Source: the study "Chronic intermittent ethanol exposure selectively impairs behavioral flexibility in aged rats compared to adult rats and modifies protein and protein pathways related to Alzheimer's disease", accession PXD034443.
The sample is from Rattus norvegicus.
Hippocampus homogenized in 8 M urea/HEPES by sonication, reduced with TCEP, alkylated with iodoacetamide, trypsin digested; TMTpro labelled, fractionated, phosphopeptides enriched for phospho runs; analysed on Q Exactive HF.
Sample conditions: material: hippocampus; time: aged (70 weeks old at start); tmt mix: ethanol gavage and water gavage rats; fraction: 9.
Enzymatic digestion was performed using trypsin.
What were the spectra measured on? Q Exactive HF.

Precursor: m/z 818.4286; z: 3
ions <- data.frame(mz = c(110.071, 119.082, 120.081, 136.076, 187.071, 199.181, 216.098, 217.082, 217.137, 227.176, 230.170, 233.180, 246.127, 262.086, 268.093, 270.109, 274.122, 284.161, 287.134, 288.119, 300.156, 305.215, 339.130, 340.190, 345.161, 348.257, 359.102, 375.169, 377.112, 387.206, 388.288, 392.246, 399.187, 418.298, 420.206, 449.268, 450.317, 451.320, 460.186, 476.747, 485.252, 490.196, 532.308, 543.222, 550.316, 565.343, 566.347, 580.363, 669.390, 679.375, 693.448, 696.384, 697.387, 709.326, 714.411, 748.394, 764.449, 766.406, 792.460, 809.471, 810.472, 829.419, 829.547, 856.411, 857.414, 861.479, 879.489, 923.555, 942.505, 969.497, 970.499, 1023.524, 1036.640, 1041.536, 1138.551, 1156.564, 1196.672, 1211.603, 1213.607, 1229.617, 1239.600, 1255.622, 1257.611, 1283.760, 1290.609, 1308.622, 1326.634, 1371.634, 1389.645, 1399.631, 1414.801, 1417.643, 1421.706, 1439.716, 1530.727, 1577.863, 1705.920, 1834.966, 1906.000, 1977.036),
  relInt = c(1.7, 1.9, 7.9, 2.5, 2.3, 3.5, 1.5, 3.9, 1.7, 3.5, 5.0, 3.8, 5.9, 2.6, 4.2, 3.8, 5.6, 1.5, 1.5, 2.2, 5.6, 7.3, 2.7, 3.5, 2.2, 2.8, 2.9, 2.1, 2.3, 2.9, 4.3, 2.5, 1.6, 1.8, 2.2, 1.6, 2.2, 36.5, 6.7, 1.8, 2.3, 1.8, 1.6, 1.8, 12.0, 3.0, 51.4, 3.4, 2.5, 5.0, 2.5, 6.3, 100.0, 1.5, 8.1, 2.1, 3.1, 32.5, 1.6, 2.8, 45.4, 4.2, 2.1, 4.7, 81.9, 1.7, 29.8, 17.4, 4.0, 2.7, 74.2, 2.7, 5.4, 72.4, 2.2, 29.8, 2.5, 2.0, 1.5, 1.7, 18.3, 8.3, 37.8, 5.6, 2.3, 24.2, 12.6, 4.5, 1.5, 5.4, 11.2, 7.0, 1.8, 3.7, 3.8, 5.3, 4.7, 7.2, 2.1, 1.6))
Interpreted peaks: y(1) at 451.320 | y(2) at 566.347 | y(4) at 810.472 | y(5) at 923.555 | y(6) at 1036.640 | y(7) at 1196.672 | b(1) at 392.246 | b(2) at 449.268 | b(3) at 550.316 | b(4) at 697.387 | b(5) at 857.414 | b(6) at 970.499 | b(7) at 1041.536 | b(8) at 1156.564 | b(9) at 1257.611 | b(10) at 1417.643 | b(11) at 1530.727 | y(3)-H2O++ at 340.190 | y(4)-H2O at 792.460 | b(3)-H2O at 532.308 | b(4)-H2O at 679.375 | b(7)-H2O at 1023.524 | b(8)-H2O at 1138.551 | b(9)-H2O at 1239.600 | b(10)-H2O at 1399.631 | a(4) at 669.390 | a(5) at 829.419 | a(6) at 942.505 | a(9) at 1229.617 | a(10) at 1389.645 | internal-AD at 187.071 | internal-LL-CO at 199.181 | internal-DT at 217.082 | internal-LL at 227.176 | internal-C[Carbamidomethyl]L-CO at 246.127 | internal-TC[Carbamidomethyl] at 262.086 | internal-ADT-H2O at 270.109 | internal-C[Carbamidomethyl]L at 274.122 | internal-ADT at 288.119 | internal-LAD at 300.156 | internal-C[Carbamidomethyl]LA at 345.161 | internal-DTC[Carbamidomethyl]-H2O at 359.102 | internal-TC[Carbamidomethyl]L at 375.169 | internal-DTC[Carbamidomethyl] at 377.112 | internal-C[Carbamidomethyl]LL at 387.206 | internal-C[Carbamidomethyl]LAD at 460.186 | internal-DTC[Carbamidomethyl]L at 490.196 | imm. F at 120.081 | cleaved tag at 305.215
Best hit: [TMTpro]-SGTFC[Carbamidomethyl]LADTC[Carbamidomethyl]LLLMDK[TMTpro]
Estimated probability: 99%
Molecular formula: C94[13C]14H179N21[15N]4O32S3; Theoretical neutral mass: 2452.2661 Da; Precursor mass error: -0.9 ppm; Backbone bonds with an ion: 14 of 15; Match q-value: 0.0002; Observed mass: 2452.264 Da; Order not fixed by the main ion series: L13-M14